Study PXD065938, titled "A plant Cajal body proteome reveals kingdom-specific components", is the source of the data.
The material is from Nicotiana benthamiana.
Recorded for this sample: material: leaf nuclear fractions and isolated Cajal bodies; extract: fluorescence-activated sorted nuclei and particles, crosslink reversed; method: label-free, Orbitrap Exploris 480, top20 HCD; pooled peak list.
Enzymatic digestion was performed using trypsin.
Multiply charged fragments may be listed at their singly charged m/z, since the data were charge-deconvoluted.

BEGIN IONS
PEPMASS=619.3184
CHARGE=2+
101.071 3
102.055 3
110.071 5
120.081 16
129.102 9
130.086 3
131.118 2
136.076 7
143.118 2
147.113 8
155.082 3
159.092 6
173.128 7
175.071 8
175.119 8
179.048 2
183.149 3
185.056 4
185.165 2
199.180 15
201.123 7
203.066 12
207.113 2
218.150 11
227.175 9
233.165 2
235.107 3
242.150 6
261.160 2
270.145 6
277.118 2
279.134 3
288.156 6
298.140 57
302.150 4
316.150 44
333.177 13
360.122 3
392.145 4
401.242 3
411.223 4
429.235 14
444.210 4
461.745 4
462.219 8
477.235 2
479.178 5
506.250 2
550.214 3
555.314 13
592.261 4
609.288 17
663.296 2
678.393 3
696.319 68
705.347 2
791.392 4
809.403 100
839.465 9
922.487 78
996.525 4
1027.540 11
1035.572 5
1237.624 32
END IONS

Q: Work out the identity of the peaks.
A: y1 +K at 147.113, y2 +A at 218.150, y3 +D at 333.177, y4 +E at 462.219, y5 +F at 609.288, y6 +S at 696.319, y7 +L at 809.403, y8 +I at 922.487, y8++ at 461.745, y9 +I at 1035.572, b2 +DS at 203.066, b3 +I at 316.150, b4 +I at 429.235, y1-H2O at 129.102, y1-NH3 at 130.086, y2-NH3 at 201.123, y4-H2O at 444.210, y5-NH3 at 592.261, y7-H2O at 791.392, b2-H2O at 185.056, b3-H2O at 298.140, b4-H2O at 411.223, a2 at 175.071, a3 at 288.156, a4 at 401.242, precursor at 1237.624, int II-CO at 199.180, int SF-CO at 207.113, int II at 227.175, int SF at 235.107, int FE at 277.118, int FED at 392.145, int LSFE at 477.235, int SFED at 479.178, E immonium at 102.055, F immonium at 120.081

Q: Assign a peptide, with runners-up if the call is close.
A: DSIILSFEDAK (confidence 99%)